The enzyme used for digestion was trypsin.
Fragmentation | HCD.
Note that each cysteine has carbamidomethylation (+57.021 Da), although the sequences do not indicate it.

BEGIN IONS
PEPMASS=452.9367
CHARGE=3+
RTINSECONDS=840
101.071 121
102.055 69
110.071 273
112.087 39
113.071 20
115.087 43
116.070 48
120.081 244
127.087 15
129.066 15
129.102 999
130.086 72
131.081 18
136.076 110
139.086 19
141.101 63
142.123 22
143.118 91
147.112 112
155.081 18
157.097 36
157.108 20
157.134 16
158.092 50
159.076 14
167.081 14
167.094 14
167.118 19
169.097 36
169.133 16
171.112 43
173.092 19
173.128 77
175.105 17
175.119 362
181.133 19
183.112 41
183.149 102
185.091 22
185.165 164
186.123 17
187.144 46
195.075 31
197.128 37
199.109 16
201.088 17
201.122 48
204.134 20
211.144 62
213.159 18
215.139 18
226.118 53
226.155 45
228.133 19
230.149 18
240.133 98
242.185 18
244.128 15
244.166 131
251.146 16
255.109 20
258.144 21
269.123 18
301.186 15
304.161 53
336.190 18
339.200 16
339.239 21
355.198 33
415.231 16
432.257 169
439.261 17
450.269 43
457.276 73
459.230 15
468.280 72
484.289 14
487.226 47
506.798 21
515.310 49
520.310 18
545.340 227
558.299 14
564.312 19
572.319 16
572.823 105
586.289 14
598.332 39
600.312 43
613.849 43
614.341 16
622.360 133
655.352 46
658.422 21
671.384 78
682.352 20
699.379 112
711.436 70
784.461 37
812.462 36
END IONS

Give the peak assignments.
175.119 y(1) +R | 304.161 y(2) +E | 432.257 y(3) +K | 545.340 y(4) +L | 658.422 y(5) +L | 515.310 y(8)++ +RNT | 572.823 y(9)++ +D | 622.360 y(10)++ +V | 213.159 b(2) +LV | 484.289 b(4) +DR | 598.332 b(5) +N | 699.379 b(6) +T | 812.462 b(7) +L | 157.108 y(1)-H2O | 158.092 y(1)-NH3 | 415.231 y(3)-NH3 | 506.798 y(8)-NH3++ | 564.312 y(9)-NH3++ | 613.849 y(10)-NH3++ | 682.352 b(6)-NH3 | 185.165 a(2) | 671.384 a(6) | 784.461 a(7) | 487.226 internal DRNT | 102.055 E immonium | 112.087 R-NH3 immonium

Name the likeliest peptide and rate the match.
* LVDRNTLLKER [99%]

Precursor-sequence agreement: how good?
-0.2 ppm, based on a calculated m/z of 452.9368.